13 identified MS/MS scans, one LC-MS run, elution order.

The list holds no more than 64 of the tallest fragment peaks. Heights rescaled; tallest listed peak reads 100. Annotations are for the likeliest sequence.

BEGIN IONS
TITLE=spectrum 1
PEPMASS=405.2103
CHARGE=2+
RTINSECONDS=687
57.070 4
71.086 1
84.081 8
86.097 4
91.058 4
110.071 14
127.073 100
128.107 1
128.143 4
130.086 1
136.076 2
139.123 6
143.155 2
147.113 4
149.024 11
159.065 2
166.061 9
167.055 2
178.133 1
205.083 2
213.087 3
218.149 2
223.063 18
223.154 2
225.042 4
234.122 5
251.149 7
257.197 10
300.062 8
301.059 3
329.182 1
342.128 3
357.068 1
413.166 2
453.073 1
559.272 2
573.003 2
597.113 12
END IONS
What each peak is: y1 +K at 147.113; y2 +A at 218.149; y5 +PDE at 559.272; b2 +IH at 251.149; y1-NH3 at 130.086; y3-H2O at 329.182; a2 at 223.154; Imm-K-NH3 at 84.081; Imm-L/I at 86.097; Imm-H at 110.071
Peptide: IHPDEAK
Reliability: 90%
Other possibilities: none close

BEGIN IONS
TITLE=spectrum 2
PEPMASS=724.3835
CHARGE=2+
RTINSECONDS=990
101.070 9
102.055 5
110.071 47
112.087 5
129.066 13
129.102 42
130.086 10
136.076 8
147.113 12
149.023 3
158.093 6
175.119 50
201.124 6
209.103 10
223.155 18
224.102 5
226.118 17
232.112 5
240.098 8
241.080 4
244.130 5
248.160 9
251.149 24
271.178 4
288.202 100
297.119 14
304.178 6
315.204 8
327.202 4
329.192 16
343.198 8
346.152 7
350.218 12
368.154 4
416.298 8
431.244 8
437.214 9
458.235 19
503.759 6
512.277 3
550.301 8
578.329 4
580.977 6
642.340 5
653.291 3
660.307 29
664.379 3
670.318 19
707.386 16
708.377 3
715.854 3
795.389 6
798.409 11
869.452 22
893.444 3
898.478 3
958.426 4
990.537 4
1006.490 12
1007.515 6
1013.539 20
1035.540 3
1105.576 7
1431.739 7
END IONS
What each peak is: y1 +R at 175.119; y3 +PG at 329.192; y4 +E at 458.235; y6 +PD at 670.318; y7 +K at 798.409; y8 +A at 869.452; y9++ +H at 503.759; y10 +V at 1105.576; b3 +ATA at 244.130; b4 +V at 343.198; b10 at 990.537; y1-NH3 at 158.093; y6-NH3 at 653.291; b3-H2O at 226.118; a4 at 315.204; Imm-E at 102.055; Imm-H at 110.071; Imm-R-NH3 at 112.087
Peptide: ATAVVHAKPDEPGR
Reliability: 99%
Other possibilities: none close

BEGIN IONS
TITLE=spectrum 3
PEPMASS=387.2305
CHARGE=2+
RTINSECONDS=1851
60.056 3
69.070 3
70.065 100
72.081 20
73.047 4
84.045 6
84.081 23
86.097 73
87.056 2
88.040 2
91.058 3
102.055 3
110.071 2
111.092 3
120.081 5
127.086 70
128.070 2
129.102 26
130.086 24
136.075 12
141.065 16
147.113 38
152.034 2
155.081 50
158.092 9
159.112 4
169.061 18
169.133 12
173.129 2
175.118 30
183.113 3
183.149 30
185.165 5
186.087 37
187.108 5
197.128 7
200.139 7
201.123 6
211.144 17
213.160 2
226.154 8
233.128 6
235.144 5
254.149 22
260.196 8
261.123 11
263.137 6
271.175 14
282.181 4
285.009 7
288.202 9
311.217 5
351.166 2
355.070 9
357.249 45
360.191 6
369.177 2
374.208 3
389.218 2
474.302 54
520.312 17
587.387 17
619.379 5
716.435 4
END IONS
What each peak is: y1 +K at 147.113; y2 +I at 260.196; y3 +P at 357.249; y4 +Y at 520.312; y5 +V at 619.379; y6 +P at 716.435; b2 +GP at 155.081; b3 +V at 254.149; y1-H2O at 129.102; y1-NH3 at 130.086; a2 at 127.086; a3 at 226.154; int(PV-CO) at 169.133; int(PI-CO) at 183.149; int(PV) at 197.128; int(PI) at 211.144; int(YP-CO) at 233.128; int(VY-CO) at 235.144; int(YP) at 261.123; int(VY) at 263.137; int(PVY) at 360.191; int(YPI) at 374.208; Imm-P at 70.065; Imm-V at 72.081; Imm-K-NH3 at 84.081; Imm-L/I at 86.097; Imm-Y at 136.075
Peptide: GPVYPIK
Reliability: 99%
Other possibilities: none close

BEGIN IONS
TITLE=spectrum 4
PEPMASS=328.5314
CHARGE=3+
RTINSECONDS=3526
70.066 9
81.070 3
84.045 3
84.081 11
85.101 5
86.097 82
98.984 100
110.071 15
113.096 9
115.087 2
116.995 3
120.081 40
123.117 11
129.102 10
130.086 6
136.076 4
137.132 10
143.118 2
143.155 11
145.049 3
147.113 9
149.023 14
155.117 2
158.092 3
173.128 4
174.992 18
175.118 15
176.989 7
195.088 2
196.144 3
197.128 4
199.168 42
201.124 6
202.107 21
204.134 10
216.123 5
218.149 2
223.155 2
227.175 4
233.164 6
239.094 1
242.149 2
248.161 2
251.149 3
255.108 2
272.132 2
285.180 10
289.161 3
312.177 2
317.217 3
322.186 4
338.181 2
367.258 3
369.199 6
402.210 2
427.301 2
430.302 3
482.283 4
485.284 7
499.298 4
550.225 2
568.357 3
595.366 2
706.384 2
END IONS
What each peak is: y1 +R at 175.118; y2 +H at 312.177; y3 +G at 369.199; y4 +L at 482.283; y5 +I at 595.366; y1-NH3 at 158.092; a2 at 233.164; Imm-Q-NH3 at 84.045; Imm-L/I at 86.097; Imm-H at 110.071; Imm-F at 120.081
Peptide: FIQILGHR
Reliability: 99%
Other possibilities: none close

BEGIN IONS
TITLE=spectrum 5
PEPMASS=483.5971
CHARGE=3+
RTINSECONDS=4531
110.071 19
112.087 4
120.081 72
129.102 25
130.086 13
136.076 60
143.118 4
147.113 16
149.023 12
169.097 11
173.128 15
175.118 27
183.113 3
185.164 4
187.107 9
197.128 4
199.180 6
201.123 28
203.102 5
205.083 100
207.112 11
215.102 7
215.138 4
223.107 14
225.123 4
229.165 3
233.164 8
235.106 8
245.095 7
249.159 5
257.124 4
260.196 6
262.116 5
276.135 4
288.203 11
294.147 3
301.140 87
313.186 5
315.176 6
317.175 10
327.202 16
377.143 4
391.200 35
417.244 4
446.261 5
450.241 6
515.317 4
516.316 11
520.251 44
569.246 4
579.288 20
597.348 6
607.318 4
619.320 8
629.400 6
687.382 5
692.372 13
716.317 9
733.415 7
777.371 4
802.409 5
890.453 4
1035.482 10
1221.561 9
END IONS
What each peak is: y1 +K at 147.113; y2 +L at 260.196; y4 +GE at 446.261; y7 +STV at 733.415; b4 at 520.251; b5 +V at 619.320; y1-H2O at 129.102; y1-NH3 at 130.086; y6-NH3++ at 315.176; Imm-R-NH3 at 112.087; Imm-F at 120.081
Peptide: RFTDVPSTVGELK
Reliability: 99%
Other possibilities: none close

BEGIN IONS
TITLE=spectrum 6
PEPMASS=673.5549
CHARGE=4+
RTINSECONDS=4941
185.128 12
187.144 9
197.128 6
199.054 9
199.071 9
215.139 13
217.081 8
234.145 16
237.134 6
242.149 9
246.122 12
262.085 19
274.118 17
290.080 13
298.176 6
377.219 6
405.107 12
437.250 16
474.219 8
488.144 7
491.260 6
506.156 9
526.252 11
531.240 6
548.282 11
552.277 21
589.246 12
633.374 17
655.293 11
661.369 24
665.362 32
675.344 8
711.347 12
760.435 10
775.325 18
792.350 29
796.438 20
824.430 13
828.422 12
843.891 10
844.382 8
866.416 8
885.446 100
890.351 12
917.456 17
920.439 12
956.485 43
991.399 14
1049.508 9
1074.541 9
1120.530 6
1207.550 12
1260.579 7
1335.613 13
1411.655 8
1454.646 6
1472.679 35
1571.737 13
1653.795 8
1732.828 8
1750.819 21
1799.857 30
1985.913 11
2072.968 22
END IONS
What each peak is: y2 +SK at 234.145; y4 +YE at 526.252; y5 +E at 655.293; y6 +H at 792.350; y7 +K at 920.439; y9 +AE at 1120.530; y10 +S at 1207.550; y11 +Q at 1335.613; y12 +H at 1472.679; y13 +V at 1571.737; y14++ +D at 843.891; y15 +L at 1799.857; y16 +W at 1985.913; y17 +S at 2072.968; y21+++ at 844.382; b2 +C[Carbamidomethyl]E at 290.080; b3 +D at 405.107; b4 +T at 506.156; y6-NH3 at 775.325; y12-H2O at 1454.646; b4-H2O at 488.144; a2 at 262.085
Peptide: C[Carbamidomethyl]EDTISWLDVHQSAEKHEYESK
Reliability: 99%
Other possibilities: none close

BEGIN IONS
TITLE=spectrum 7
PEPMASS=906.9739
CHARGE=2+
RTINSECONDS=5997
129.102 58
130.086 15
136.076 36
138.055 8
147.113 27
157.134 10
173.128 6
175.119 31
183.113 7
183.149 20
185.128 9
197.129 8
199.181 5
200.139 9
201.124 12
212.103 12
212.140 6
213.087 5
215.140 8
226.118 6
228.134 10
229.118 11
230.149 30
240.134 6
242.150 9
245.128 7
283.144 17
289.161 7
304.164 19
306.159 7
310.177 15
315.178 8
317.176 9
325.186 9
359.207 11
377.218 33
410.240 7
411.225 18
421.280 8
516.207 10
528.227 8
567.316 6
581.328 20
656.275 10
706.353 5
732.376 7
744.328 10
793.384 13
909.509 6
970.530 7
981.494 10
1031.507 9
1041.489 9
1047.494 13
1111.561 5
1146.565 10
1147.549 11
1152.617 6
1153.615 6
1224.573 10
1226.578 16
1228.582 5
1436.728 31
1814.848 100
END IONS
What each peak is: y1 +K at 147.113; y2 +Y at 310.177; y3 +T at 411.225; y5 +GI at 581.328; y8 +QSI at 909.509; y10 +SD at 1111.561; y11 +D at 1226.578; y13 +PI at 1436.728; b2 +TK at 230.149; b3 +F at 377.218; y1-H2O at 129.102; y1-NH3 at 130.086; b2-H2O at 212.140; b3-H2O at 359.207; int(PIDSD) at 528.227; Imm-Y at 136.076
Peptide: TKFPIDSDQSIGITYK
Reliability: 99%
Other possibilities: none close

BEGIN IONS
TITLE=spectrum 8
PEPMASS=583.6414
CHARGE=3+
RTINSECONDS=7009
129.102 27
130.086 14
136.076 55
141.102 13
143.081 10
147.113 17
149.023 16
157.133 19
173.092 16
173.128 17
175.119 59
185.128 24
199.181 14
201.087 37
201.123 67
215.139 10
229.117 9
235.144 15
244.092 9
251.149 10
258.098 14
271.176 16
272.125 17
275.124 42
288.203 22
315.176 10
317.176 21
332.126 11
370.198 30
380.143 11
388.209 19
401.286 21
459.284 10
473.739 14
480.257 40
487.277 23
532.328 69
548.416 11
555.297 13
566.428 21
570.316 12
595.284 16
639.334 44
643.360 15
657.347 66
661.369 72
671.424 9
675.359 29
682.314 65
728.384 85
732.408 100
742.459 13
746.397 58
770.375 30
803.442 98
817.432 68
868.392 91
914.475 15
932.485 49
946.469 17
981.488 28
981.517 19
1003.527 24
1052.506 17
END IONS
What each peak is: y1 +R at 175.119; y2 +I at 288.203; y3 +I at 401.286; y4 +M at 532.328; y5 +E at 661.369; y6 +A at 732.408; y7 +A at 803.442; y8 +E at 932.485; y9 +A at 1003.527; b2 +HH at 275.124; b3 +L at 388.209; b4 +V at 487.277; b6 +TS at 675.359; b7 +A at 746.397; b8 +A at 817.432; b9 +E at 946.469; b9++ at 473.739; y2-NH3 at 271.176; y5-H2O at 643.360; y8-H2O at 914.475; b3-H2O at 370.198; b5-H2O at 570.316; b6-H2O at 657.347; b7-H2O at 728.384; a4 at 459.284; int(AA) at 143.081; int(AE-CO) at 173.092; int(VT-CO) at 173.128; int(AE) at 201.087; int(VT) at 201.123; int(HL) at 251.149; int(AAE) at 272.125; int(AEM) at 332.126
Peptide: HHLVTSAAEAAEMIIR
Reliability: 99%
Other possibilities: none close
Probably co-isolated: LAIWSDSAFR, 2+, precursor 583.30. Ions: b2 at 185.128; y4 at 480.257; y5 at 595.284; y6 at 682.314; y7 at 868.392

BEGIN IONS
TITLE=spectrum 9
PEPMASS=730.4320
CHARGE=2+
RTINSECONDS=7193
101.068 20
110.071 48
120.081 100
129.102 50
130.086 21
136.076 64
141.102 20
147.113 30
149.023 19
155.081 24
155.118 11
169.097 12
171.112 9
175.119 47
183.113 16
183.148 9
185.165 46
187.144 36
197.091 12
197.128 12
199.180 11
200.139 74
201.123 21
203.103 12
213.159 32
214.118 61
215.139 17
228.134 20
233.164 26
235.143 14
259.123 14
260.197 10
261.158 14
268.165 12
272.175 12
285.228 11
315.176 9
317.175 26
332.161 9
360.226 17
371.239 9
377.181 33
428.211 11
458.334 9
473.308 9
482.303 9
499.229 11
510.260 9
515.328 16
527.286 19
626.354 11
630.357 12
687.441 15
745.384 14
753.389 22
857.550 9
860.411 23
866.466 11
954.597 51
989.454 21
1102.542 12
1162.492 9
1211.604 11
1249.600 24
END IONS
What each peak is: y1 +K at 147.113; y2 +I at 260.197; y4 +VV at 458.334; b2 +VN at 214.118; b3 +Y at 377.181; y1-H2O at 129.102; y1-NH3 at 130.086; b2-NH3 at 197.091; Imm-Y at 136.076
Peptide: VNYVVQEAVVVIK
Reliability: 90%
Other possibilities: none close

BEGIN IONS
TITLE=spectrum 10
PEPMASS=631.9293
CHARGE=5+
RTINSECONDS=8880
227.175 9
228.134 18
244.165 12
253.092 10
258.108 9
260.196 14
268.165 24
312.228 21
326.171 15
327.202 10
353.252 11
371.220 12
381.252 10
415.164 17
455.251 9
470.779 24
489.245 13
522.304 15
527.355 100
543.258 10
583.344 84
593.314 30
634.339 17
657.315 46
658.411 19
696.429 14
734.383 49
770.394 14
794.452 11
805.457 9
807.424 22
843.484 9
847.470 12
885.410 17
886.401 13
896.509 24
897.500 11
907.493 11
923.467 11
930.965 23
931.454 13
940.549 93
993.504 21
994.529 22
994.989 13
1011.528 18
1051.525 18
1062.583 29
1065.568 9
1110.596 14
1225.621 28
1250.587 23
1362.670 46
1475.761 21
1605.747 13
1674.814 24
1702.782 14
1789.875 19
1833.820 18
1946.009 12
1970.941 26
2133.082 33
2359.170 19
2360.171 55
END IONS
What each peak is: y2 +LK at 260.196; y5 +PGL at 527.355; y8 +THM at 896.509; y9 +D at 1011.528; y10 +V at 1110.596; y11 +D at 1225.621; y12 +H at 1362.670; y13 +I at 1475.761; y17 at 1946.009; y21 at 2360.171; b3 +VIV at 312.228; int(AAD) at 258.108; int(PGL) at 268.165; int(VIN) at 327.202; int(PGLL) at 381.252; int(ADPM) at 415.164; int(PMADK) at 543.258
Peptide: VIVINAADPMADKLNDIHDVDTHMPGLLK
Reliability: 90%
Other possibilities: none close

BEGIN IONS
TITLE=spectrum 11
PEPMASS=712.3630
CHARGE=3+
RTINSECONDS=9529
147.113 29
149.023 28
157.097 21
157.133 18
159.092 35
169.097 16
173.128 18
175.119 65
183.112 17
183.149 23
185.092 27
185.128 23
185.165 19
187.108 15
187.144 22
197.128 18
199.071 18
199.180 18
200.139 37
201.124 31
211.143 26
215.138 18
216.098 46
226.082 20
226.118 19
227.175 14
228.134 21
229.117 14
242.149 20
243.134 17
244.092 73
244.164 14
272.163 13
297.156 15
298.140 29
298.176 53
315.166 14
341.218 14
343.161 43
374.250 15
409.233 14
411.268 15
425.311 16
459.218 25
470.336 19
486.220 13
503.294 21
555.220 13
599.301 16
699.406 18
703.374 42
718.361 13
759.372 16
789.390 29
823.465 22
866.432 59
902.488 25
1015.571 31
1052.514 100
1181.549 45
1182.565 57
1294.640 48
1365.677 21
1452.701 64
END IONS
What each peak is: y1 +R at 175.119; y3 +AK at 374.250; y4 +E at 503.294; y6 +AE at 703.374; y7 +Y at 866.432; y8 +W at 1052.514; y9 +E at 1181.549; y10 +L at 1294.640; y11 +A at 1365.677; y12 +S at 1452.701; b2 +NE at 244.092; b3 +V at 343.161; b2-H2O at 226.082; a2 at 216.098; a3 at 315.166; int(GV) at 157.097; int(LA-CO) at 157.133; int(VS-H2O) at 169.097; int(LA) at 185.128; int(VS) at 187.108; int(AK) at 200.139; int(EV-CO) at 201.124; int(LE-CO) at 215.138; int(AGV) at 228.134; int(EV) at 229.117; int(LAG) at 242.149; int(LE) at 243.134; int(VLAG) at 341.218; Imm-W at 159.092
Peptide: NEVLAGVSALEWYAEEAKR
Reliability: 99%
Other possibilities: none close

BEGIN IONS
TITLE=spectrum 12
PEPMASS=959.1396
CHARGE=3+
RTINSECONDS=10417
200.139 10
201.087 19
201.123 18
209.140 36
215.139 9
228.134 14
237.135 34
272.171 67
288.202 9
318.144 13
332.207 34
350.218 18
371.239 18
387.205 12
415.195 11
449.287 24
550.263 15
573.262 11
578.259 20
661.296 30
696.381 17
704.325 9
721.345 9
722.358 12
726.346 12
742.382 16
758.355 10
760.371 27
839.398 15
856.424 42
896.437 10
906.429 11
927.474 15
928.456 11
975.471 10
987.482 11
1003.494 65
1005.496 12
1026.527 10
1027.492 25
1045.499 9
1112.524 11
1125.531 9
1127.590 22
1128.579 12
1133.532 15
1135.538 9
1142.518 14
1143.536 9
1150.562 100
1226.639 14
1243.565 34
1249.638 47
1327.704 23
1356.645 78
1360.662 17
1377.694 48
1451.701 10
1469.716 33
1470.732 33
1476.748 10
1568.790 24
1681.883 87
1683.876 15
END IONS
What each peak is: y2 +PR at 272.171; y3 +V at 371.239; y6 +NQE at 742.382; y7 +N at 856.424; y8 +F at 1003.494; y9 +F at 1150.562; y10 +V at 1249.638; y11 +Q at 1377.694; y12 +V at 1476.748; b7 at 721.345; b11 at 1135.538; y7-NH3 at 839.398; y9-NH3 at 1133.532; y11-NH3 at 1360.662; b7-NH3 at 704.325; int(GPY) at 318.144; int(PGPY) at 415.195; int(PGPYY) at 578.259
Peptide: VAYTANTPGPYYTVQVFFNNQEVPR
Reliability: 99%
Other possibilities: none close

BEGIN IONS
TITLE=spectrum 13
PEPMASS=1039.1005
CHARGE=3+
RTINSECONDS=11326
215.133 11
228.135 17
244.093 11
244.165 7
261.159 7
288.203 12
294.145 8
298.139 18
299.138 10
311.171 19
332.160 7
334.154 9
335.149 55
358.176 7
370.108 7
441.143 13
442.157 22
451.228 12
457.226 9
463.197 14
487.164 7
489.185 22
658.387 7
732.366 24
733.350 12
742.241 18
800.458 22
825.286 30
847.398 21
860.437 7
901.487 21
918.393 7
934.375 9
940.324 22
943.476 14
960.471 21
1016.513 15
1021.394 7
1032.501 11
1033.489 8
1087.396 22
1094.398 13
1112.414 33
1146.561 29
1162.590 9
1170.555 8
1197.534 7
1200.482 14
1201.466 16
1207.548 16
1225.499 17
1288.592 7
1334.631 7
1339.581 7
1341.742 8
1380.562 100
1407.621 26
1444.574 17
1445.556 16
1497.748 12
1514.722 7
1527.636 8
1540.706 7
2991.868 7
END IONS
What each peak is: y2 +C[Carbamidomethyl]R at 335.149; y6 at 825.286; y7 +D at 940.324; y8 +F at 1087.396; y9 +L at 1200.482; y11 +PM[Oxidation] at 1444.574; b6 at 742.241; b9 +PLC[Carbamidomethyl] at 1112.414; b10 +I at 1225.499; y11-CH4SO at 1380.562; y12-CH4SO at 1527.636; b8-H2O at 934.375; b9-H2O at 1094.398; b12-H2O at 1407.621
Peptide: EAC[Carbamidomethyl]EDHPLC[Carbamidomethyl]IISVFPM[Oxidation]LFDC[Carbamidomethyl]QSDC[Carbamidomethyl]R
Reliability: 90%
Other possibilities: none close

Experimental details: The sample was taken from Schistosoma mansoni. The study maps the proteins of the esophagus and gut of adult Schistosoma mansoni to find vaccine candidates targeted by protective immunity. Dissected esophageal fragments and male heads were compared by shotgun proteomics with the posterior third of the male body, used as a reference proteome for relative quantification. Protein digestion was performed with trypsin.